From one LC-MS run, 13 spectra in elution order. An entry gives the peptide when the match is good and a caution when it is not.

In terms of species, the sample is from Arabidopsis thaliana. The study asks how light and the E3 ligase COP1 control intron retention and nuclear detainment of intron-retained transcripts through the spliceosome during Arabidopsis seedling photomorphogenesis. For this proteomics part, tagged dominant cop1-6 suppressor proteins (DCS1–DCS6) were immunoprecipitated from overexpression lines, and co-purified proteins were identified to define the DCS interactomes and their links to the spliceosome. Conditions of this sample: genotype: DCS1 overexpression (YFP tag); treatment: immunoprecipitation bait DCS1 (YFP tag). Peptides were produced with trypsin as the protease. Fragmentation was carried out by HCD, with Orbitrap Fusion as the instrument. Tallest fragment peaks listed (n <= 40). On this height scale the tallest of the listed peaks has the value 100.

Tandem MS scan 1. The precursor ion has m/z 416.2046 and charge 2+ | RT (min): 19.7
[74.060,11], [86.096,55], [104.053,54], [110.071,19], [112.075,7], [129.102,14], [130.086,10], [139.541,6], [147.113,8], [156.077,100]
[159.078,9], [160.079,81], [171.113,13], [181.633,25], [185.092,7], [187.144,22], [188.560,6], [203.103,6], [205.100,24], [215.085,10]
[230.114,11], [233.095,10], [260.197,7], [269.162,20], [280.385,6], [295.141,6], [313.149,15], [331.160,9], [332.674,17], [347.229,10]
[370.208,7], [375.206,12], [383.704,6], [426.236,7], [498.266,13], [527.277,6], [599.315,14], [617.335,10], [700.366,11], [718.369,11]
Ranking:
1. MTTGATIH 0.99
Measured neutral mass: 830.395 Da
Assigned peaks:
156.08	y1
86.10	imm L/I
104.05	imm M
205.10	a2
269.16	y2
110.07	imm H
599.32	y6
498.27	y5
700.37	y7
230.11	internal TGA
74.06	imm T
215.09	b2-H2O
233.10	b2
331.16	internal TTGA
159.08	internal TG
370.21	y3
185.09	internal TT-H2O
203.10	internal TT

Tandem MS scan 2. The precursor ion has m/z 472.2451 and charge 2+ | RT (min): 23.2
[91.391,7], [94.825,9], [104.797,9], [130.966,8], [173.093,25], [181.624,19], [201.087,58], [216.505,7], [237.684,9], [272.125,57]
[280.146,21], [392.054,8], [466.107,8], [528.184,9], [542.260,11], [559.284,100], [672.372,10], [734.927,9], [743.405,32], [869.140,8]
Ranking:
1. AEALPESAR 0.75
Measured neutral mass: 942.476 Da
Assigned peaks:
559.28	y5
201.09	b2
272.13	b3
743.41	y7
173.09	a2
280.15	y5^2+
542.26	y5-NH3
672.37	y6

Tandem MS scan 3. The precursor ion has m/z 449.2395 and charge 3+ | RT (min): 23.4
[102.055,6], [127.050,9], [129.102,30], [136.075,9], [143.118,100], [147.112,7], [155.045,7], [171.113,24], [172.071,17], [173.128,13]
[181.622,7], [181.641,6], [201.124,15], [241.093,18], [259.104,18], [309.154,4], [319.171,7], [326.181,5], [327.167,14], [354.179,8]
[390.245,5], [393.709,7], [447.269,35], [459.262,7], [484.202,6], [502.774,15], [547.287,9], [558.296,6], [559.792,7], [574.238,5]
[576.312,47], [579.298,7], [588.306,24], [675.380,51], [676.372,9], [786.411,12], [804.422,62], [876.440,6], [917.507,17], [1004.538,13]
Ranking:
1. AVGNSLEVEGSRK 0.99
Measured neutral mass: 1344.697 Da
Assigned peaks:
143.12	a2
804.42	y7
675.38	y6
576.31	y5
447.27	y4
129.10	y1-H2O
588.31	y11^2+
171.11	b2
241.09	internal GNS-H2O
259.10	internal GNS
172.07	internal GN
917.51	y8
201.12	internal SL
502.77	y9^2+
1004.54	y9
173.13	internal SL-CO
786.41	y7-H2O
147.11	y1
559.79	y10^2+
579.30	y11-H2O^2+
393.71	y7-H2O^2+
459.26	y8^2+
558.30	y5-H2O
102.06	imm E
390.25	y3

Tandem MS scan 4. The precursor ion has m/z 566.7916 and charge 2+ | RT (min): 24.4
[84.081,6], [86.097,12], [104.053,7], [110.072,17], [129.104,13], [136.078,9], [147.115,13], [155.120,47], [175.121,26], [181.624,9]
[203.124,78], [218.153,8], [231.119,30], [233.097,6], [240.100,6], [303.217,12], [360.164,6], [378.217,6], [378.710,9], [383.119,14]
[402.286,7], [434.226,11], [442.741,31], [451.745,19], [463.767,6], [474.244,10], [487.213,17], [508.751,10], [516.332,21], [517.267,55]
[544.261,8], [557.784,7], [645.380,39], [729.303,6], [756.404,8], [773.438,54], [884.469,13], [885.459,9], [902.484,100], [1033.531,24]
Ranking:
1. VMEQENVKR 0.99
Measured neutral mass: 1131.569 Da
Assigned peaks:
902.48	y7
203.12	a2
517.27	y8^2+
773.44	y6
645.38	y5
442.74	y7-H2O^2+
231.12	b2
175.12	y1
1033.53	y8
516.33	y4
451.75	y7^2+
884.47	y7-H2O
303.22	y2
508.75	y8-NH3^2+
885.46	y7-NH3
378.71	y6-NH3^2+
756.40	y6-NH3
104.05	imm M
402.29	y3
378.22	y6-H2O^2+
360.16	b3
84.08	imm K-NH3

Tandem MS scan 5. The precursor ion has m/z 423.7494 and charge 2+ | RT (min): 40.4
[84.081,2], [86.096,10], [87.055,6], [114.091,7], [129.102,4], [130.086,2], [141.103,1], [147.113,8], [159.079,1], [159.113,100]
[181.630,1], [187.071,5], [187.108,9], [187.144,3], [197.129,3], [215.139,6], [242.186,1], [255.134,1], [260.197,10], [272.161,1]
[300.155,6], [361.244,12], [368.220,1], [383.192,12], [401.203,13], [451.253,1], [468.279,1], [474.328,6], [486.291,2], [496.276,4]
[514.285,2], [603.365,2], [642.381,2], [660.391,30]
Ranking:
1. SVGEITLK 0.99
Measured neutral mass: 845.484 Da
Assigned peaks:
159.11	a2
660.39	y6
401.20	internal GEIT
361.24	y3
86.10	imm L/I
260.20	y2
187.11	b2
147.11	y1
474.33	y4
300.16	internal GEI
215.14	internal IT
187.07	internal GE
129.10	y1-H2O
197.13	internal IT-H2O
187.14	internal IT-CO
130.09	y1-NH3
84.08	imm K-NH3
603.37	y5
642.38	y6-H2O
242.19	y2-H2O

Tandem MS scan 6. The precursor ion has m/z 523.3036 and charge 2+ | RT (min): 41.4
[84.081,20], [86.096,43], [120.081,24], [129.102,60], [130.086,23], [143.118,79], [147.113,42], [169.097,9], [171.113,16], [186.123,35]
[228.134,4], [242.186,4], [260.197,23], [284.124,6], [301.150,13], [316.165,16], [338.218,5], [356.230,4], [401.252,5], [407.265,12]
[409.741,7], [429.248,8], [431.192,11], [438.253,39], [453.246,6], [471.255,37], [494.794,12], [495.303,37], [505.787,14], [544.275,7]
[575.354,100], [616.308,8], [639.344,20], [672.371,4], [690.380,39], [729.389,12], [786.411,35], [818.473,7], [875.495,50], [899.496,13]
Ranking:
1. GLGKDPAFLK 0.99
Measured neutral mass: 1044.593 Da
Assigned peaks:
575.35	y5
143.12	a2
129.10	y1-H2O
875.50	y8
86.10	imm L/I
147.11	y1
438.25	y8^2+
690.38	y6
471.26	b5
186.12	internal GK
786.41	b8
120.08	imm F
130.09	y1-NH3
260.20	y2
639.34	b7
84.08	imm K-NH3
316.17	internal PAF
171.11	b2
301.15	internal GKD
899.50	b9
494.79	y9^2+
407.27	y3
431.19	internal DPAF
169.10	internal PA
429.25	y8-H2O^2+
409.74	y7^2+
818.47	y7
453.25	b5-H2O
284.12	internal DPA
338.22	b4-H2O
228.13	b3
242.19	y2-H2O
356.23	b4
672.37	y6-H2O

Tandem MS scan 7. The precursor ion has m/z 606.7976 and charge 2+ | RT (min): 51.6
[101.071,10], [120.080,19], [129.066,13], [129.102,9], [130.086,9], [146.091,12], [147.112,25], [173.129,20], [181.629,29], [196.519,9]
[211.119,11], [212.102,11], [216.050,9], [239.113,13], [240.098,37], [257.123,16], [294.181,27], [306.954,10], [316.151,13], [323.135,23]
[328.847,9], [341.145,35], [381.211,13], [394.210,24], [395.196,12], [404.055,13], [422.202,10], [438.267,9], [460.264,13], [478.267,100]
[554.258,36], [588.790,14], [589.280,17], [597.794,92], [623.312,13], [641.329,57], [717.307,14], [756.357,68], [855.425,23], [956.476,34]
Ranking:
1. QQTVDYPSFK 0.99
Measured neutral mass: 1211.581 Da
Assigned peaks:
478.27	y4
597.79	parent-H2O^2+
756.36	y6
641.33	y5
240.10	b2-NH3
554.26	b5-H2O
341.15	b3-NH3
956.48	y8
294.18	y2
147.11	y1
855.43	y7
120.08	imm F
257.12	b2
381.21	y3
316.15	internal TVD
239.11	b2-H2O
101.07	a1
129.10	y1-H2O
130.09	y1-NH3

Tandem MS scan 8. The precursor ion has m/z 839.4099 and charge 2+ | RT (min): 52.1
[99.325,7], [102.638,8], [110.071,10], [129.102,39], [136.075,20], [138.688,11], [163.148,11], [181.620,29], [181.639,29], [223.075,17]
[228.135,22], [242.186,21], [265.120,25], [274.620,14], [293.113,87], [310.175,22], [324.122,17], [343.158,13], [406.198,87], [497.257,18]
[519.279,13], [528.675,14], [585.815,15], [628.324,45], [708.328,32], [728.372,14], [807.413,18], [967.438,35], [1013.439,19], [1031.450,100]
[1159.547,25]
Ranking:
1. YELLKPTSEHGVTGM[+15.9949] 0.99
Measured neutral mass: 1676.805 Da
Assigned peaks:
1031.45	y10
293.11	b2
406.20	b3
628.32	b11^2+
265.12	a2
1159.55	y11
242.19	internal LK
136.08	imm Y
1013.44	y10-H2O
807.41	parent-CH4SO^2+
324.12	y3
223.08	y2
728.37	b13^2+
519.28	b4
110.07	imm H

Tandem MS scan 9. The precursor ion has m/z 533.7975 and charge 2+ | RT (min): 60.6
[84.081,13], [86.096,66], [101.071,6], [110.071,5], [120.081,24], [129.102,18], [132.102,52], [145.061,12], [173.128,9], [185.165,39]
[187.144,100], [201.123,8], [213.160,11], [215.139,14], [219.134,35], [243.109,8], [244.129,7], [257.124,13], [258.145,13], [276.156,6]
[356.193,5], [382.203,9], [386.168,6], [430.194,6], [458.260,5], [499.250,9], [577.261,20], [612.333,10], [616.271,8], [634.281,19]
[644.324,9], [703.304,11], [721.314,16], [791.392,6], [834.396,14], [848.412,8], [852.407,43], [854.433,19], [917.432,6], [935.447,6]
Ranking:
1. LVNQLLEHT 0.85
Measured neutral mass: 1065.580 Da
Assigned peaks:
86.10	imm L/I
185.17	a2
854.43	y7
257.12	y2
213.16	b2
612.33	y5
499.25	y4
386.17	y3
101.07	imm Q
110.07	imm H
356.19	internal NQL

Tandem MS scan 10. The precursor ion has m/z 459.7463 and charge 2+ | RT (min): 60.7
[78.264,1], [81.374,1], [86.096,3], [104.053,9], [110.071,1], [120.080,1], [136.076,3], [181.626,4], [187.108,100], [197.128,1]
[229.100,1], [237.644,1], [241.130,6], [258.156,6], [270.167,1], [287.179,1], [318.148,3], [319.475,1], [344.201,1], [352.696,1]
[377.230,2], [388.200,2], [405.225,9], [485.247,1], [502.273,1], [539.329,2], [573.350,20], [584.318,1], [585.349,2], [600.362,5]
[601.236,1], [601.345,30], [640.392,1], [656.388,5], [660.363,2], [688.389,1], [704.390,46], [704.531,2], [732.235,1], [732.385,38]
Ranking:
1. TRFPVMPA 0.98
Measured neutral mass: 917.478 Da
Assigned peaks:
187.11	y2
704.39	a6
732.39	b6
601.35	b5
573.35	a5
104.05	imm M
405.23	b3
241.13	b2-NH3
258.16	b2
318.15	y3
388.20	b3-NH3
377.23	a3
584.32	b5-NH3
197.13	internal PV
502.27	b4
485.25	b4-NH3
120.08	imm F
229.10	internal MP

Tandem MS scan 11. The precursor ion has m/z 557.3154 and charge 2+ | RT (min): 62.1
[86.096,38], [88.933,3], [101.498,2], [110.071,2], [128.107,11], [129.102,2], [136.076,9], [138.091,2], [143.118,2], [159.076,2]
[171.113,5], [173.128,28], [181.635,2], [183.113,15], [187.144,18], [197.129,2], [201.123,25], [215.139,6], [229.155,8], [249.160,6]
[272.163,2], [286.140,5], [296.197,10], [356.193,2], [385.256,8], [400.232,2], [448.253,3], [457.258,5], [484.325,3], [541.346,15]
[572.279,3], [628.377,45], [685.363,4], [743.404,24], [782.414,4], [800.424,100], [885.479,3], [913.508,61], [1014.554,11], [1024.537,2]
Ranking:
1. VTLGDSGVRPL 0.99
Measured neutral mass: 1112.616 Da
Assigned peaks:
800.42	y8
913.51	y9
628.38	y6
86.10	imm L/I
173.13	a2
201.12	b2
743.40	y7
187.14	internal TL-CO
183.11	b2-H2O
541.35	y5
1014.55	y10
296.20	b3-H2O
229.16	y2
385.26	y3
215.14	internal TL
171.11	internal LG
457.26	y9^2+
286.14	internal LGD
782.41	y8-H2O
484.33	y4
448.25	y9-H2O^2+
885.48	b9
143.12	internal LG-CO
400.23	internal SGVR
197.13	internal TL-H2O

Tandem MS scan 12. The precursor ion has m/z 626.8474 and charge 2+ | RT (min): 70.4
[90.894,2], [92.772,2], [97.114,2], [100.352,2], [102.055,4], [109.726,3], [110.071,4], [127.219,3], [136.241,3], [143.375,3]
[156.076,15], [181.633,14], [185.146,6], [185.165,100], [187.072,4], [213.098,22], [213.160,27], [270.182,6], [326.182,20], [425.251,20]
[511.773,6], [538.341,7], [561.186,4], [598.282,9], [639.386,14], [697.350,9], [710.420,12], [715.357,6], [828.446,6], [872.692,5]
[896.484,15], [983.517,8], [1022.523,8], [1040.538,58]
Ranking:
1. VIGSGEATIVLGH 0.99
Measured neutral mass: 1251.680 Da
Assigned peaks:
185.17	a2
1040.54	y11
213.16	b2
213.10	y2
326.18	y3
425.25	y4
156.08	y1
896.48	y9
639.39	y6
710.42	y7
697.35	b8-H2O
1022.52	y11-H2O
983.52	y10
538.34	y5
715.36	b8
828.45	b9
270.18	b3
187.07	internal GE
110.07	imm H
102.06	imm E

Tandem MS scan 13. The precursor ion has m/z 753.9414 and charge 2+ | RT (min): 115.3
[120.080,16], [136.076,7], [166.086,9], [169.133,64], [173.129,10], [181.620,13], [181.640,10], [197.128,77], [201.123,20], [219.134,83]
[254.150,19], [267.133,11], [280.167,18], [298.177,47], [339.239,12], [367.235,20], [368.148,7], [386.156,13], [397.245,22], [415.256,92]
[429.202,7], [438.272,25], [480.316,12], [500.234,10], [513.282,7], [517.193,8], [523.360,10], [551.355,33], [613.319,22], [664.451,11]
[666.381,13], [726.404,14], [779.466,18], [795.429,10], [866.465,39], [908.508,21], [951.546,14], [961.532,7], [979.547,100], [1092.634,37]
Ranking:
1. LPGVIALDEAIPVTV 0.99
Measured neutral mass: 1505.868 Da
Assigned peaks:
979.55	b10
415.26	y4
219.13	y2
197.13	internal PV
169.13	internal PV-CO
298.18	internal PVT
1092.63	b11
551.36	b6
438.27	internal PGVIA
397.25	y4-H2O
908.51	b9
367.24	b4
201.12	y2-H2O
254.15	internal PGV
779.47	b8
280.17	internal PVT-H2O
951.55	a10
480.32	b5
339.24	a4
523.36	a6
961.53	b10-H2O